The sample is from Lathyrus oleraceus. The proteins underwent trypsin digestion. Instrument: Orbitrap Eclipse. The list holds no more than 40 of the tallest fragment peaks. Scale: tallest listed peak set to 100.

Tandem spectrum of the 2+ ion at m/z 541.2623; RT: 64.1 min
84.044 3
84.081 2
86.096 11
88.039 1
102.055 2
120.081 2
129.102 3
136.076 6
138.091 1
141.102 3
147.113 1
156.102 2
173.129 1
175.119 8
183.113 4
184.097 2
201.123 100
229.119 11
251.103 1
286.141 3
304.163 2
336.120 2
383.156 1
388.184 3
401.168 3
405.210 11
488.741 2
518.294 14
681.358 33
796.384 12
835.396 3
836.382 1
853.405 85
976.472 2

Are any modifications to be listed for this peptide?
No, none.

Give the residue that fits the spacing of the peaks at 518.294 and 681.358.
The spacing comes out at 163.064. That corresponds to tyrosine (Y), residue mass 163.063.

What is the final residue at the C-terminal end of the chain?
R = arginine.

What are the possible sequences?
DLGDYLTER
Reliability: 0.99

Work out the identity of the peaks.
y1 175.12; y2 304.16; y3 405.21; y4 518.29; y5 681.36; y6 796.38; y7 853.41; b2 229.12; b3 286.14; b4 401.17; y3-NH3 388.18; y7-H2O 835.40; y7-NH3 836.38; b4-H2O 383.16; a1 88.04; a2 201.12; internal GDY 336.12; imm(E-H2O) 84.04; imm(L/I) 86.10; imm(E) 102.06; imm(Y) 136.08